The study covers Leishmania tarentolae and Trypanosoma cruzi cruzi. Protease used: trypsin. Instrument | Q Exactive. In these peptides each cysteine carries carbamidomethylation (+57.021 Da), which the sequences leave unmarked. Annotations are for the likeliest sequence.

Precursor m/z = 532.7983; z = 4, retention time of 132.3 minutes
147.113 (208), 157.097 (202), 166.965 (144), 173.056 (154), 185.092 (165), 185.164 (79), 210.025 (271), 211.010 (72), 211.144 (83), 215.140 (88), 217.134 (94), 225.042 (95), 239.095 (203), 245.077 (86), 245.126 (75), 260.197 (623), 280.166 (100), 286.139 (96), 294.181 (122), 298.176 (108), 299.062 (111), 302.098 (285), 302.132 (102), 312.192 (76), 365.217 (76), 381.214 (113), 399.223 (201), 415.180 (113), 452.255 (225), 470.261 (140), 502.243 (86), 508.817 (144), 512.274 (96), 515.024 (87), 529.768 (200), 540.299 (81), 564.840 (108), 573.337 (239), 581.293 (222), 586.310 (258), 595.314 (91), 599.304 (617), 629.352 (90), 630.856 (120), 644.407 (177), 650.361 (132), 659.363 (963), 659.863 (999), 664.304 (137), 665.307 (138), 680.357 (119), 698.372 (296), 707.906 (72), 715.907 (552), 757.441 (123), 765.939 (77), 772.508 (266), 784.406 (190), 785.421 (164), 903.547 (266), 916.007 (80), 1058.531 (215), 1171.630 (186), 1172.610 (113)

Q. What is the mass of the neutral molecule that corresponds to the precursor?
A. 2127.164 Da. Working: subtract the proton mass 1.00728 from the m/z, then multiply by 4.

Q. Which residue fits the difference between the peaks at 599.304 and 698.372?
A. Observed 99.068, residue mass 99.068, matched to valine (V).

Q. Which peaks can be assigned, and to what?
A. 147.11 (y(1) +K), 260.20 (y(2) +I), 644.41 (y(5) +IRD), 772.51 (y(6) +K), 903.55 (y(7) +M), 508.82 (y(8)^2 +L), 573.34 (y(9)^2 +E), 630.86 (y(10)^2 +D), 659.36 (y(11)^2 +G), 715.91 (y(12)^2 +L), 916.01 (y(16)^2), 185.09 (b(2) +SP), 298.18 (b(3) +L), 399.22 (b(4) +T), 470.26 (b(5) +A), 599.30 (b(6) +E), 698.37 (b(7) +V), 650.36 (y(11)-18^2), 280.17 (b(3)-18), 381.21 (b(4)-18), 452.26 (b(5)-18), 581.29 (b(6)-18), 680.36 (b(7)-18), 157.10 (a(2)), 173.06 (int. GD), 211.14 (int. PL), 215.14 (int. LT), 245.08 (int. DE), 286.14 (int. LGD), 294.18 (int. PLT-18), 302.10 (int. GDE), 312.19 (int. PLT), 415.18 (int. LGDE), 512.27 (int. PLTAE), 659.86 (y(11)^2 iso1)

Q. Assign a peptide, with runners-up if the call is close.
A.
- SPLTAEVLGDELMKIRDIK (almost certain)